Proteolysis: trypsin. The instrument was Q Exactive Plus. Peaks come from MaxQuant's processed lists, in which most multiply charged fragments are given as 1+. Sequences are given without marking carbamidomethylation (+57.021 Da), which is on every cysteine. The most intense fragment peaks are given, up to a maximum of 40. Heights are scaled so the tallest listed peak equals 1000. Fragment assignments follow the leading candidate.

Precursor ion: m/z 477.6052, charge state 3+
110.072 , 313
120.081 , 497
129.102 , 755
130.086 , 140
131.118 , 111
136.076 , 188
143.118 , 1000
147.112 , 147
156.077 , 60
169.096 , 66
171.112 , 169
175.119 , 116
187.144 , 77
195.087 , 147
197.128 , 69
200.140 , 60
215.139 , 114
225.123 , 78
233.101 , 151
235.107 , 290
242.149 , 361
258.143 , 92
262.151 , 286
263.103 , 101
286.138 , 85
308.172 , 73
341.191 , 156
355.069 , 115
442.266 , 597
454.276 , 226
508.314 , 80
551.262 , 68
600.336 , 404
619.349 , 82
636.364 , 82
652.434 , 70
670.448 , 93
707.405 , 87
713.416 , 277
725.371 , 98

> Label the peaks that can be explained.
imm(F) (120.08), y1-H2O (129.10), y1-NH3 (130.09), y1 (147.11), b2 (258.14), b4 (442.27), y4 (508.31), y5-NH3 (619.35), y5 (636.36), y6 (707.41)

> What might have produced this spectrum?
KEALPANAQTFLK
Conf.: confident

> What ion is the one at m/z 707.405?
Identity of m/z 707.405: y6 - the last 6 residues (AQTFLK), charge 1+.

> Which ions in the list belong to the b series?
b2 and b4.

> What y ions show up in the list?
y1, y4, y5 and y6.

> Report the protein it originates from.
Putative beta-lactamase-inhibitor-like, PepSY-like (SAMN05444388_10388, A0A1M5KIF4), residues 30 to 42 (other genes whose proteins hold it: 1).